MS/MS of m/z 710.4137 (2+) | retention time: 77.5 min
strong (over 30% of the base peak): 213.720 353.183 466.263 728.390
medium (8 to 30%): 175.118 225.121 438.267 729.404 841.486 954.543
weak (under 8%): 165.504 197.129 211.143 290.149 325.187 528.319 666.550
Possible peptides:
1. (pyro)-QLQLLLPLVEDR (confident)
PTMs: cyclisation to pyroglutamate on the N-terminus; Theoretical neutral mass: 1418.8133 Da; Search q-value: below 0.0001; Species: Mycobacterium tuberculosis; Stretches of unproven order: Q1-L2, P7-E10
Marked peaks: 353.183: b3; 728.390: y6; 466.263: b4; 841.486: y7; 175.118: y1; 954.543: y8; 225.121: b2; 438.267: a4; 290.149: y2; 325.187: a3; 197.129: a2; 211.143: internal LP

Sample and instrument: The specimen is from Mycobacterium tuberculosis. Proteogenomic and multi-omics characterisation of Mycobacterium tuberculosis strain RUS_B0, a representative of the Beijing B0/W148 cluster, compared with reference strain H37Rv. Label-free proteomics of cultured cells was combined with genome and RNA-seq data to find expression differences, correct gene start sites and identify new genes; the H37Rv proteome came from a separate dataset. Recorded for this sample: material: cells; medium: Middlebrook 7H9 with OADC; extract: whole-cell lysate, in-gel trypsin digest. Proteins were proteolysed with trypsin. Instrument: Q Exactive.